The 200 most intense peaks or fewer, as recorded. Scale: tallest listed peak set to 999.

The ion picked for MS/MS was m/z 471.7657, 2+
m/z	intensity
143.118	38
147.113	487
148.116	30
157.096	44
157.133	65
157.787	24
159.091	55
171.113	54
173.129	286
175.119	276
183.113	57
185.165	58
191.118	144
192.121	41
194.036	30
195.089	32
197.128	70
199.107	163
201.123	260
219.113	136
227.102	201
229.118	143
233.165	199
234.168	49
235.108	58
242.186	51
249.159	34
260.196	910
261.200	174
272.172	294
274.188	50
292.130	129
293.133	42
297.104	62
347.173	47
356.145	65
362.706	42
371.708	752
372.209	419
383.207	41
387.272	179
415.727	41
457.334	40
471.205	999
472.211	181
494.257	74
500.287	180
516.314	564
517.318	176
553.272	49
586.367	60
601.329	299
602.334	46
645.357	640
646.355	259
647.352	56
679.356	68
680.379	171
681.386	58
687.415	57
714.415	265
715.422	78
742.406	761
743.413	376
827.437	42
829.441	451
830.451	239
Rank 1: ISPEELVR
How sure: very strong, 99%
Modified residues: none; Monoisotopic mass: 941.5182 Da; Mass error: -1.4 ppm; Matched intensity: 50%; Backbone bonds with an ion: 7 of 7; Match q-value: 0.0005; Protein: Zinc protease (B9G79_00390, A0A1Z3N3S6); Location: 786-793; Species: Bdellovibrio bacteriovorus; Precursor neutral mass: 941.517 Da; Residues the ladder does not order: none
Marked peaks:
a2	173.129
y1	175.119
b2-H2O	183.113
int. PE-CO	199.107
b2	201.123
int. PE	227.102
y2	274.188
int. PEE	356.145
y6-H2O 2+	362.706
y6 2+	371.708
y6 2+ iso1	372.209
y3	387.272
y4	516.314
y4 iso1	517.318
y5	645.357
y5 iso1	646.355
y5 iso2	647.352
y6	742.406
y6 iso1	743.413
y7	829.441
y7 iso1	830.451

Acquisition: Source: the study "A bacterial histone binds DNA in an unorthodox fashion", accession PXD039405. Conditions of this sample: organism: Bdellovibrio bacteriovorus; material: cells; extract: whole cell extract; method: Q Exactive, HCD, 120 min gradient. The digestion used trypsin. The method of fragmentation was HCD.